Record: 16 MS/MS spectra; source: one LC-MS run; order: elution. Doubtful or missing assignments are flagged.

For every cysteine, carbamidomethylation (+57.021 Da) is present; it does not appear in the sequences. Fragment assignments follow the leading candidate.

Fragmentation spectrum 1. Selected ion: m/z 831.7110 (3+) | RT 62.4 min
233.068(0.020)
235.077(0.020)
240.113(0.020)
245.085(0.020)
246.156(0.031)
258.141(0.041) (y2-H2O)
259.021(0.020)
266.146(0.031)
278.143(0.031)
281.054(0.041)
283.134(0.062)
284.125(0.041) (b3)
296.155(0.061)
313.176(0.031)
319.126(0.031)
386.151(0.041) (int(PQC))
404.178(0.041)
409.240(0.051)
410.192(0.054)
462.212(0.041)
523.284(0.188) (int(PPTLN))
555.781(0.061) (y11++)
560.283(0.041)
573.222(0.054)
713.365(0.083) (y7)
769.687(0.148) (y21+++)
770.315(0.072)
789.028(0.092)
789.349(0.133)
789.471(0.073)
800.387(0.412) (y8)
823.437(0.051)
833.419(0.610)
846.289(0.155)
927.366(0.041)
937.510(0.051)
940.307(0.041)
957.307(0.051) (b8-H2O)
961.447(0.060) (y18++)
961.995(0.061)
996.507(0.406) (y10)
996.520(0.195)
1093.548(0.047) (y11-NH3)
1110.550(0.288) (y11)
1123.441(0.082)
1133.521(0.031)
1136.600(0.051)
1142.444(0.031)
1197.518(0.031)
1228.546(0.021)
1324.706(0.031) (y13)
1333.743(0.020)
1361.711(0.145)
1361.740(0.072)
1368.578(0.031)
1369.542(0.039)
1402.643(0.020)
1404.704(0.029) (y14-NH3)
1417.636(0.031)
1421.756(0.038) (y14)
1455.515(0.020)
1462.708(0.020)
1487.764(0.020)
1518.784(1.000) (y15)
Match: (ac)-SGPQCCENPPTLNPVSGSGHVEK
Confidence in the match: good, 90%
Other contenders: none

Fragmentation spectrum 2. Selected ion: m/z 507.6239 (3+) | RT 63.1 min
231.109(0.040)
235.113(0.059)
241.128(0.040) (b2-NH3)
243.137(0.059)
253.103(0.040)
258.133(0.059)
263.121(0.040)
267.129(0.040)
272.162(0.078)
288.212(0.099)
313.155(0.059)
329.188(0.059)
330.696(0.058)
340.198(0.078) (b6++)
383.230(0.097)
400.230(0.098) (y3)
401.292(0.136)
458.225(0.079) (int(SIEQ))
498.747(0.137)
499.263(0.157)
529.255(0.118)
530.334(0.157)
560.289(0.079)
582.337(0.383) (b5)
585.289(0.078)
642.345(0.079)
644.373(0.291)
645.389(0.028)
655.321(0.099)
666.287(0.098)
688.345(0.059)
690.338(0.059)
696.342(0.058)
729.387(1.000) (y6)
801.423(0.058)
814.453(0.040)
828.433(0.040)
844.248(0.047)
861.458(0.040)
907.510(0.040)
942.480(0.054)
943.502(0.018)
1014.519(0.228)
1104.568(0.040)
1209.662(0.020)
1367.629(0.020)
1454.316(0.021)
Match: TRPLNPISIEQPR
Confidence in the match: good, 90%
Other contenders: none

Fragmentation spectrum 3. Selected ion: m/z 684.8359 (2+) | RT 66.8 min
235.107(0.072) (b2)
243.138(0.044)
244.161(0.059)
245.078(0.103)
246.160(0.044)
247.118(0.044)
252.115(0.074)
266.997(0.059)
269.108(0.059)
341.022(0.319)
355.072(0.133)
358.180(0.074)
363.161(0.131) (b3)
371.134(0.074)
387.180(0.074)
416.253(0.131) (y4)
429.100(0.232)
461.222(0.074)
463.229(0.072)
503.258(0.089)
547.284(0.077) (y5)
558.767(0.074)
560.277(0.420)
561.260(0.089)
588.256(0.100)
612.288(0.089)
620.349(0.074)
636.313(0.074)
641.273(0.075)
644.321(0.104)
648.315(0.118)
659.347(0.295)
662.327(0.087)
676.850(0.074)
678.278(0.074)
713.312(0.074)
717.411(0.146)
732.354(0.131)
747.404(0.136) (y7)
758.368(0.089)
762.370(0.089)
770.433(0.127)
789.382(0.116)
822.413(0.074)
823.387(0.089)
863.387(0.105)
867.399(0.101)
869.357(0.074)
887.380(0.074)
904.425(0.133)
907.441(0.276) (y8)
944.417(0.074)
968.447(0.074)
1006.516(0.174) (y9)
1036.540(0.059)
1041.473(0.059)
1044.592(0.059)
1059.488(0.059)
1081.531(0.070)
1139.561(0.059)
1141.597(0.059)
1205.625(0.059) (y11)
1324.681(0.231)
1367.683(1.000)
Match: YAQVCVTMPTAK
Confidence in the match: good, 90%
Other contenders: none

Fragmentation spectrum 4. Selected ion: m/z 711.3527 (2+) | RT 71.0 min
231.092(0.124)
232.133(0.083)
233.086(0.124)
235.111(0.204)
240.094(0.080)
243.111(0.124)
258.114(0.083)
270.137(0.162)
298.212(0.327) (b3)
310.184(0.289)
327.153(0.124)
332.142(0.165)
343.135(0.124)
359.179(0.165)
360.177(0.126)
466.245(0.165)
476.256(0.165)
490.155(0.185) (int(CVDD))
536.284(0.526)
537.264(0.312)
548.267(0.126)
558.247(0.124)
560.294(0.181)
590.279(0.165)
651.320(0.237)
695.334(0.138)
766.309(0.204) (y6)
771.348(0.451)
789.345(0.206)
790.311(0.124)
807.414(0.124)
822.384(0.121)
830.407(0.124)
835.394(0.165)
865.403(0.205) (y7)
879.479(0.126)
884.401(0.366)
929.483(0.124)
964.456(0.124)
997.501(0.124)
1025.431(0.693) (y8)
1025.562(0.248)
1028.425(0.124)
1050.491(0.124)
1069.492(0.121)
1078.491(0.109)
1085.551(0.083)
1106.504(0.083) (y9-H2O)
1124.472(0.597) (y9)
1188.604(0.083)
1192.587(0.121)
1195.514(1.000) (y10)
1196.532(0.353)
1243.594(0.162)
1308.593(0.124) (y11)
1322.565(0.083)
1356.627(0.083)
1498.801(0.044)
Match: IIAVCVDDPEYK
Confidence in the match: good, 90%
Other contenders: none

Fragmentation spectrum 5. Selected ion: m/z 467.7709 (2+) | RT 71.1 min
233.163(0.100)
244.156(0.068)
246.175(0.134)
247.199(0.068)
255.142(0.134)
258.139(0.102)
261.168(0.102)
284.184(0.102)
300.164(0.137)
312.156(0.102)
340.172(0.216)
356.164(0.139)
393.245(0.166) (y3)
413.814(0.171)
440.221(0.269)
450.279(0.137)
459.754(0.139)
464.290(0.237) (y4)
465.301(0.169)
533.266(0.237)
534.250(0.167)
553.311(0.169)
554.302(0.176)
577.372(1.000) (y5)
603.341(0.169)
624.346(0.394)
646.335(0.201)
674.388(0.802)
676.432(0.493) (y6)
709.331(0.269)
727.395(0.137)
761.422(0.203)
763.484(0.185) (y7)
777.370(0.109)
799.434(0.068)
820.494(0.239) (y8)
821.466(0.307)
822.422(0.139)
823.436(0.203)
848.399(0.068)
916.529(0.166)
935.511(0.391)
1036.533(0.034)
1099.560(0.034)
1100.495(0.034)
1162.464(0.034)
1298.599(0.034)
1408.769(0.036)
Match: GGGSVIAFVK
Confidence in the match: firm, 99%
Other contenders: none

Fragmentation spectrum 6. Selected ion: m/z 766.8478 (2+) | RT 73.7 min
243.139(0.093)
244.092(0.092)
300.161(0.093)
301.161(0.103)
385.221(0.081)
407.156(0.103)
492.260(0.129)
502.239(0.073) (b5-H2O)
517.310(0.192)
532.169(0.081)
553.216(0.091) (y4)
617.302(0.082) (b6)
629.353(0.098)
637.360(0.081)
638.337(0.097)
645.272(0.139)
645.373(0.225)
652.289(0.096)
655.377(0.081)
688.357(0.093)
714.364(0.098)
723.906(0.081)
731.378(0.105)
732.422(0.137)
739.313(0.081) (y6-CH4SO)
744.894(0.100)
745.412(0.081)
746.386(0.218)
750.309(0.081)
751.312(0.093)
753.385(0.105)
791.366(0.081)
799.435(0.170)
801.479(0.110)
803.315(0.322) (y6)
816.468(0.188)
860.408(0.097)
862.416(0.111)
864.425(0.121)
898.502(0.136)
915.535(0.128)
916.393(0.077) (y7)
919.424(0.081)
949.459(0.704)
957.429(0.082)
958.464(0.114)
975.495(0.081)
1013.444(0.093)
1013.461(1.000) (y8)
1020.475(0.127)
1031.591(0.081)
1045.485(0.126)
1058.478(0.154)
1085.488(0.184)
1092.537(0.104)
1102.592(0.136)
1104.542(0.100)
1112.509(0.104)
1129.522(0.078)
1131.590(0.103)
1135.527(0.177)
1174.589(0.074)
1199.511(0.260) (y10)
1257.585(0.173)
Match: GYIDAPLSYCM(ox)AR
Confidence in the match: good, 90%
Other contenders: none

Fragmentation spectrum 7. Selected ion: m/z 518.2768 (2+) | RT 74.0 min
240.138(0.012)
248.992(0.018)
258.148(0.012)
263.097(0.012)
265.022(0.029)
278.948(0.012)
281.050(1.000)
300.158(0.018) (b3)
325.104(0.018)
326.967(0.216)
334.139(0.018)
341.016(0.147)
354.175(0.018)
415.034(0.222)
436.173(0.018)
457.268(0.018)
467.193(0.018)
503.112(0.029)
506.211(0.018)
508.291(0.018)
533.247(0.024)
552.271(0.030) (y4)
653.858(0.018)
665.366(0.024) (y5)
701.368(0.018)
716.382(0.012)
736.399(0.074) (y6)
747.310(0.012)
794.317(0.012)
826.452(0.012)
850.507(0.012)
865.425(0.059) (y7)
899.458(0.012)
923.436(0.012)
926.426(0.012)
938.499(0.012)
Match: GIEAIETFR
Confidence in the match: good, 90%
Other contenders: none

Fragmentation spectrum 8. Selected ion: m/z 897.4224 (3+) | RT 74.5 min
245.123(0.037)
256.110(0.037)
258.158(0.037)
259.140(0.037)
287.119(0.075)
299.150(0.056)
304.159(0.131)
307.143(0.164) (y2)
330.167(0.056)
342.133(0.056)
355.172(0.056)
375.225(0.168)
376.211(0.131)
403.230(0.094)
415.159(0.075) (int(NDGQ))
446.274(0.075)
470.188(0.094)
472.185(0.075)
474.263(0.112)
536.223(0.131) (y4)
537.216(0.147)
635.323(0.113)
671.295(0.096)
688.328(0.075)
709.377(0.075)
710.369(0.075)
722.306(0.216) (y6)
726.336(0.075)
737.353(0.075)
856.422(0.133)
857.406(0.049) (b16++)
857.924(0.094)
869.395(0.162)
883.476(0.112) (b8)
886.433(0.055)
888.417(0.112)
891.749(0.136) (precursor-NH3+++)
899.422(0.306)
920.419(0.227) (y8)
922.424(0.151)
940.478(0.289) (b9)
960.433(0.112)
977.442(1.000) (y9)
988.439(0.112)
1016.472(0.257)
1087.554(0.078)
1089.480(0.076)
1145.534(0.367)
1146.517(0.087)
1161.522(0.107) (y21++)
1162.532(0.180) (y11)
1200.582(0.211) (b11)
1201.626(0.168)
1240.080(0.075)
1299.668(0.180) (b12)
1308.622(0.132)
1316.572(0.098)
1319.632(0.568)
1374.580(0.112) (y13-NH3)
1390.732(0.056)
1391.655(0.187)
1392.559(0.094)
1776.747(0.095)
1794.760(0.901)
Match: IVGVEHFTGPYVNDGQGPTSVNDCK
Confidence in the match: good, 90%
Other contenders: none

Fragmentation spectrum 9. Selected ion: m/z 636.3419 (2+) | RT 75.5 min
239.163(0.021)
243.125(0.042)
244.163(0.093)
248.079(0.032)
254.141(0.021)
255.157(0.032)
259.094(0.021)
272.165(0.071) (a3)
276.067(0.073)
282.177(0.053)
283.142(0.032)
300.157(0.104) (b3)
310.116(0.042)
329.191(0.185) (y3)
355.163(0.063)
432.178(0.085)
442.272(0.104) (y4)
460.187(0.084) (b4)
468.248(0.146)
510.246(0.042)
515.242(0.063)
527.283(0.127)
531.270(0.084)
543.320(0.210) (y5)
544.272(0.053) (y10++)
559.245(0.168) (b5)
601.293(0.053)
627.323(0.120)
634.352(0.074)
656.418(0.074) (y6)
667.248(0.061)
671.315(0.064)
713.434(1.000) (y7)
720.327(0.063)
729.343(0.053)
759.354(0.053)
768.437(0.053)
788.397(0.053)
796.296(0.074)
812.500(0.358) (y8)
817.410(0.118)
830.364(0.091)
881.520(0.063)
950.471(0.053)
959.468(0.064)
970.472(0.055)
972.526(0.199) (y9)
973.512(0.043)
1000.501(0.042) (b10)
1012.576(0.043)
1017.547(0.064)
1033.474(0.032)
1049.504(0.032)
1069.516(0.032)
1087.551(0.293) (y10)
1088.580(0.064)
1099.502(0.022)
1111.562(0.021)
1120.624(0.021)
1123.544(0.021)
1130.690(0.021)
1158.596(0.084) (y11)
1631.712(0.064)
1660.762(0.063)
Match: LADCVGLTLGPR
Confidence in the match: firm, 99%
Other contenders: none

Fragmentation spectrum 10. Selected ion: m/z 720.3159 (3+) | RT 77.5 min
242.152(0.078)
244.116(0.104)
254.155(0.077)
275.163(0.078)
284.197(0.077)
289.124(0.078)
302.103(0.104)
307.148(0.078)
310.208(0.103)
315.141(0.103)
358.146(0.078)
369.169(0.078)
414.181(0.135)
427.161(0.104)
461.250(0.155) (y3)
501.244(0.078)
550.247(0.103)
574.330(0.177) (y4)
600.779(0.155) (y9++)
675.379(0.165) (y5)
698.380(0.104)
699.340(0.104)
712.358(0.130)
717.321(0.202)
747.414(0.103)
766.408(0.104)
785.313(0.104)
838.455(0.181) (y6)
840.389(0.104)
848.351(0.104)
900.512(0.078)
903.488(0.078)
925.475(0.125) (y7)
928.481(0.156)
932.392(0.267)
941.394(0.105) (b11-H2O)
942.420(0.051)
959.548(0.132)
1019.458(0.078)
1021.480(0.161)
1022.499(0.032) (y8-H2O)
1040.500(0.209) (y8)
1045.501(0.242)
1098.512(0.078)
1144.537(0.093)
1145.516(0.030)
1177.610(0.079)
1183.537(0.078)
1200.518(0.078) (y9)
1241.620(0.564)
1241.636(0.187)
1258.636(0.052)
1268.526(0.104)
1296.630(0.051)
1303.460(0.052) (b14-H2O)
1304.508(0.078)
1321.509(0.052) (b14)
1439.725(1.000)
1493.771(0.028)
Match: GGADLGNGDTTCDSYTLWQK
Confidence in the match: good, 90%
Other contenders: none

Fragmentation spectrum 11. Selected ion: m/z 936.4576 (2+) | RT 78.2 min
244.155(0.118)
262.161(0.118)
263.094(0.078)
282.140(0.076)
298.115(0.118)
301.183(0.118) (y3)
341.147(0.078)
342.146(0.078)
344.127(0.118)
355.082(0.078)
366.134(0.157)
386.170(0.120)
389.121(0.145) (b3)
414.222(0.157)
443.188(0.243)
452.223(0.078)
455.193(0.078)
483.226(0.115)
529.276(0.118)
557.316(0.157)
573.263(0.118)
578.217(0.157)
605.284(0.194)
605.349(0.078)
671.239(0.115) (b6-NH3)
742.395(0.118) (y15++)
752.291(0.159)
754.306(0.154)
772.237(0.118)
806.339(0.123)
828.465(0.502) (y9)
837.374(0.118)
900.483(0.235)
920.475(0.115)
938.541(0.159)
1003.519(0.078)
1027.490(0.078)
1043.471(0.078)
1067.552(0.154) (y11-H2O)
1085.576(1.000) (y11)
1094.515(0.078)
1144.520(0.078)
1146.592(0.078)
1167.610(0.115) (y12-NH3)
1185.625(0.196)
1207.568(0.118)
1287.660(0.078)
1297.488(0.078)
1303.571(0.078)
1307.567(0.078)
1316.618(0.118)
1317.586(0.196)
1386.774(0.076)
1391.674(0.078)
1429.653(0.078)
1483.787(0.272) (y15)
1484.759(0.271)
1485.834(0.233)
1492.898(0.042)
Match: NNCPTTVWAGTLAGQGPK
Confidence in the match: tentative, 60%
Other contenders: something else, tentative, 40%

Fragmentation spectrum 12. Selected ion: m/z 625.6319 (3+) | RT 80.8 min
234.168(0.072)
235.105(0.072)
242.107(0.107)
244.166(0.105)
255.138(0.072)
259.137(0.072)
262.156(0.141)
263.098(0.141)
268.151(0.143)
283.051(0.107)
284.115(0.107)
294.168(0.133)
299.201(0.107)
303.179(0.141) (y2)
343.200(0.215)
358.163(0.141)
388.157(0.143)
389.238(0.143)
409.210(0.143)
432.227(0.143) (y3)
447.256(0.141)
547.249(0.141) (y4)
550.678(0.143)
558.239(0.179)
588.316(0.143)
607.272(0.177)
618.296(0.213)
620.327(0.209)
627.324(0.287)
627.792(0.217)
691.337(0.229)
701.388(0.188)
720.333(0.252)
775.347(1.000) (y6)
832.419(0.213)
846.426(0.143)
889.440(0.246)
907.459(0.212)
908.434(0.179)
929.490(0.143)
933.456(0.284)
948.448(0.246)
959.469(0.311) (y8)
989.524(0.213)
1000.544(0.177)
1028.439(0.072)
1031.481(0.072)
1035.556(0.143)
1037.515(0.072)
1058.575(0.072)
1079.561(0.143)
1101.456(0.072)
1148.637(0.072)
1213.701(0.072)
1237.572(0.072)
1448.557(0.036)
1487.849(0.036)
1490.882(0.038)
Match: ETDADITVAALPMDEQR
Confidence in the match: good, 90%
Other contenders: none

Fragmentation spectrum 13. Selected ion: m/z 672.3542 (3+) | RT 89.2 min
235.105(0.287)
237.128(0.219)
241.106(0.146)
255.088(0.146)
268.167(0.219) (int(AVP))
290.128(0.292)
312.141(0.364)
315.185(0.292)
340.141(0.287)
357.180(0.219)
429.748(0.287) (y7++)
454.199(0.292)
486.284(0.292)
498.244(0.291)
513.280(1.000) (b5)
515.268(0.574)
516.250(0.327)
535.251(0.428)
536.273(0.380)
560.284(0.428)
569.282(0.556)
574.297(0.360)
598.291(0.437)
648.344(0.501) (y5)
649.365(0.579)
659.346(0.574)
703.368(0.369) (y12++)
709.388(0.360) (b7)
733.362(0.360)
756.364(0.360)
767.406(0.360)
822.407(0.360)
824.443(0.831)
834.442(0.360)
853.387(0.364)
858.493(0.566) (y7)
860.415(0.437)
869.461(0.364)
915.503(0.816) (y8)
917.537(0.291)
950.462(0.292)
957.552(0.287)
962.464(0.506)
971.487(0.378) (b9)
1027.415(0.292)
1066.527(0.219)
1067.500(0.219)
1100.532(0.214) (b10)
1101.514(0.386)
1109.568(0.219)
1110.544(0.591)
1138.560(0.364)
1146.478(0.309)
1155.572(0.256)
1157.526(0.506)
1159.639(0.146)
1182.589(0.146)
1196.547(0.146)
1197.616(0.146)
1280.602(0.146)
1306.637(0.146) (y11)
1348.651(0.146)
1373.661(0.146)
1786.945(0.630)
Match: RGEAVPVDFEGPILVCTR
Confidence in the match: good, 90%
Other contenders: none

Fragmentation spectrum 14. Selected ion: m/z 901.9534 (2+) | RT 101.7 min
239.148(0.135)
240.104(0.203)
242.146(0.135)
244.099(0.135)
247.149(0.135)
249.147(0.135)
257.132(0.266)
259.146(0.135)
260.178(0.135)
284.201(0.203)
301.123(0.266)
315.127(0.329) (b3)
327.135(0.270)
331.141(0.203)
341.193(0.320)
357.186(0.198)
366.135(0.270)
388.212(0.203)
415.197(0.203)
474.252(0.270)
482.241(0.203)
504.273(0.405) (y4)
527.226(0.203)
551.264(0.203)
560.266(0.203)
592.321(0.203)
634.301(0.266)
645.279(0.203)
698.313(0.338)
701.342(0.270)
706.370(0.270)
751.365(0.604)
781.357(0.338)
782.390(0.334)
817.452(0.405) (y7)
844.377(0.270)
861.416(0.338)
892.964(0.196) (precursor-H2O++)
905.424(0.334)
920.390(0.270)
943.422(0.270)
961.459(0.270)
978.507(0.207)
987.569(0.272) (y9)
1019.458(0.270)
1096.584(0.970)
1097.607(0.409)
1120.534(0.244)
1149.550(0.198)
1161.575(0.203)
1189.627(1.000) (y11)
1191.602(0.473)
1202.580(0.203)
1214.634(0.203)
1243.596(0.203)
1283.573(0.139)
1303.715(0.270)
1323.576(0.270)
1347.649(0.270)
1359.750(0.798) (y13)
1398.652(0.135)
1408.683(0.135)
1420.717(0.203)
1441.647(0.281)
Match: AENEGLSDGLSLIEEVK
Confidence in the match: good, 90%
Other contenders: none

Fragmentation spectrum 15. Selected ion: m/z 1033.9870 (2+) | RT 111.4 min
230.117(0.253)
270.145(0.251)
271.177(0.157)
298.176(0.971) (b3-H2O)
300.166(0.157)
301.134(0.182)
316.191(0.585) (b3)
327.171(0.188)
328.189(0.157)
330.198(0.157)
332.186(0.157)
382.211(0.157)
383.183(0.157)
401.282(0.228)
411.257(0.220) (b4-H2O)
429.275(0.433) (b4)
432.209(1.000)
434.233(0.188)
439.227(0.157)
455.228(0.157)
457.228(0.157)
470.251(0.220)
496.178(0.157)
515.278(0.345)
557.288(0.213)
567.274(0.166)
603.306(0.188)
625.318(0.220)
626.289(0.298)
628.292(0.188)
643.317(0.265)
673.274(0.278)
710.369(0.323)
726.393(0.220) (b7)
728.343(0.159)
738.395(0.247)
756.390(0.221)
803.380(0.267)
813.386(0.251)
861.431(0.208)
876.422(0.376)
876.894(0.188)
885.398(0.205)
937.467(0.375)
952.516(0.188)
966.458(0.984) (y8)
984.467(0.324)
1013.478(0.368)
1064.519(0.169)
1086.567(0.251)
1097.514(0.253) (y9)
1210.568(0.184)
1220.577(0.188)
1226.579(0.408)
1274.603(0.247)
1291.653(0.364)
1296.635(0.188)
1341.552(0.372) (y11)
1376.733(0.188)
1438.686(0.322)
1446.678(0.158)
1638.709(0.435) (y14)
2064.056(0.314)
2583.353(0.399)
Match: TTILPAEDEMPEIMDSFK
Confidence in the match: good, 90%
Other contenders: none

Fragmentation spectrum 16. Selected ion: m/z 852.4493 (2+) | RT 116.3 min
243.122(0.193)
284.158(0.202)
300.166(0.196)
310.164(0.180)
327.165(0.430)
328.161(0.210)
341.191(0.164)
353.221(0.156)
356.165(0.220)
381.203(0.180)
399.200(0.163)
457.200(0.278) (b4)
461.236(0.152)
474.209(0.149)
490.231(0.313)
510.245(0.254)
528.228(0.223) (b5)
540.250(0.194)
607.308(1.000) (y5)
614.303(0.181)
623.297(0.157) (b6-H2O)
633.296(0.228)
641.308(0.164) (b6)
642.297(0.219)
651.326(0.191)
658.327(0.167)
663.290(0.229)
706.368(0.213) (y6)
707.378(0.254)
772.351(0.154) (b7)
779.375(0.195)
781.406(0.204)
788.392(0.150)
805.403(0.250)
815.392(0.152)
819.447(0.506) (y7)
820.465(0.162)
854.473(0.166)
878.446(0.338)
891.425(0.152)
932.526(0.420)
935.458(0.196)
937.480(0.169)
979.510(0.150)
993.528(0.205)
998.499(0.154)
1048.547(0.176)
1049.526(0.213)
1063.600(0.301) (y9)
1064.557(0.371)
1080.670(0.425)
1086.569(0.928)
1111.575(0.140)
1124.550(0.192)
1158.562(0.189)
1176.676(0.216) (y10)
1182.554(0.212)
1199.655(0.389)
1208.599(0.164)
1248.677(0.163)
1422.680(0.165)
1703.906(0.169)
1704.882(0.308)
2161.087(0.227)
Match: TPEEALMILVPEAYK
Confidence in the match: firm, 99%
Other contenders: none

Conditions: Sample source (organism): Arabidopsis thaliana. Leaf proteins were tag-switch labelled and persulfidated proteins enriched on streptavidin beads, TCA/acetone precipitated and trypsin digested. Analysis by nano-LC-MS/MS on a TripleTOF 5600, with DDA for the spectral library and SWATH-DIA for quantitation. Experimental condition: genotype: wild type; material: leaf; treatment: abscisic acid; time: 3 h; medium: soil; extract: persulfidated proteins (tag-switch, streptavidin enrichment). The proteins underwent trypsin digestion. Spectra from TripleTOF 5600.